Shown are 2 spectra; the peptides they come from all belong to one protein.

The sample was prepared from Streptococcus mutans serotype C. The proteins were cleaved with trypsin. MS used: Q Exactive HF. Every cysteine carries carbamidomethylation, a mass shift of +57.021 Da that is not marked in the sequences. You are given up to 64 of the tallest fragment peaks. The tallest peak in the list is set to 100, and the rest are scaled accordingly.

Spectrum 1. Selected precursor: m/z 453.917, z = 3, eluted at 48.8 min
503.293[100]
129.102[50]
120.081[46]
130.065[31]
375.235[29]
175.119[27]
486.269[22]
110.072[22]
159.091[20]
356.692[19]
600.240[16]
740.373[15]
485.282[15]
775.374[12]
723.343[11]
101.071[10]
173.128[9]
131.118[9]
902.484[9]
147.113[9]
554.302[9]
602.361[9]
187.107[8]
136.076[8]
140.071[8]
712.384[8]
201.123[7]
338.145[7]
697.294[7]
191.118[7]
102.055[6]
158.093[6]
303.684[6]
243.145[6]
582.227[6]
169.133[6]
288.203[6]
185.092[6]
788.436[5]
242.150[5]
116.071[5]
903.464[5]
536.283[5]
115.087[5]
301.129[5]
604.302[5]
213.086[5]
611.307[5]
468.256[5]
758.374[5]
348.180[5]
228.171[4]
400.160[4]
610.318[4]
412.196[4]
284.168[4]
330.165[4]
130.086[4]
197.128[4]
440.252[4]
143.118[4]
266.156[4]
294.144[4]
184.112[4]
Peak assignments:
175.119 → y1 +R
288.203 → y2 +I
375.235 → y3 +S
503.293 → y4 +Q
602.361 → y5 +V
788.436 → y6 +W
902.484 → y7 +N
330.165 → b3 +ETV
158.093 → y1-NH3
485.282 → y4-H2O
486.269 → y4-NH3
243.145 → y4-H2O++
213.086 → b2-H2O
440.252 → b4-H2O
740.373 → b6-H2O
102.055 → a1
173.128 → internal TV-CO
201.123 → internal TV
228.171 → internal VK
301.129 → internal NW
101.071 → immonium Q
159.091 → immonium W
Possible peptides:
1. ETVKNWVQSIR (98%)

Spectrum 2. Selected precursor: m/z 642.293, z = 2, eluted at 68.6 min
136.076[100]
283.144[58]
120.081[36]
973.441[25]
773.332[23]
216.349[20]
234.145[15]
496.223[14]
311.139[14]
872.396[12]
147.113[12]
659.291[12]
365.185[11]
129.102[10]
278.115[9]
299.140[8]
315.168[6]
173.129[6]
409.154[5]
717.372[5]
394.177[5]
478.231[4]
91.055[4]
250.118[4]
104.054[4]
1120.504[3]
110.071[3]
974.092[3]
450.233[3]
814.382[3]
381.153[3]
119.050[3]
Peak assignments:
147.113 → y1 +K
234.145 → y2 +S
365.185 → y3 +M
496.223 → y4 +M
659.291 → y5 +Y
773.332 → y6 +N
872.396 → y7 +V
973.441 → y8 +T
1120.504 → y9 +F
311.139 → b2 +YF
129.102 → y1-H2O
478.231 → y8-H2O++
394.177 → b3-H2O
283.144 → a2
250.118 → internal NY-CO
278.115 → internal NY
315.168 → internal TVN
409.154 → internal NYM
104.054 → immonium M
120.081 → immonium F
136.076 → immonium Y
Possible peptides:
1. YFTVNYMMSK (99%)

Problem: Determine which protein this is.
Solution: Tyrosine--tRNA ligase (tyrS, Q8DS44).

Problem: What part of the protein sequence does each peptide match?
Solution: ETVKNWVQSIR (92-102), YFTVNYMMSK (142-151).

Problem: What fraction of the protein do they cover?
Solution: 21 of its 418 residues (5%).